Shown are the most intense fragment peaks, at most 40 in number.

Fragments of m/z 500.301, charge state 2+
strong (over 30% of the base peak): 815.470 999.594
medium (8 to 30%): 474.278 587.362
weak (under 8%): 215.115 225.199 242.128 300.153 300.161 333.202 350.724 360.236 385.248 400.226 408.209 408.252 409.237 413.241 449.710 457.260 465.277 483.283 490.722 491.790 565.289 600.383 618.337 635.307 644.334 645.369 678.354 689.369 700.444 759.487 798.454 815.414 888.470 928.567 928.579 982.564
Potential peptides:
- ALDLINKGR (0.99)
Mods: none; Monoisotopic mass: 998.5873 Da; Share of listed intensity explained: 76%; Backbone bonds with an ion: 6 of 8; Precursor neutral mass: 998.587 Da; Order not shown by the fragments: K7-R9
What each peak is: 360.24 = y3 +KGR; 474.28 = y4 +N; 587.36 = y5 +I; 700.44 = y6 +L; 350.72 = y6++; 815.47 = y7 +D; 928.57 = y8 +L; 300.15 = b3 +ALD; 413.24 = b4 +L; 215.12 = y2-NH3; 798.45 = y7-NH3; 491.79 = precursor-NH3++; 999.59 = precursor

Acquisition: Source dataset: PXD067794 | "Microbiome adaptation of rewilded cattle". The sample derives from Bos taurus. Sample conditions: material: feces; setting: rewilded free-ranging herd, forest and coastal foraging; extract: microbial cell protein, in-gel tryptic digest. The proteins had been digested by trypsin. Acquisition was done on timsTOF Pro.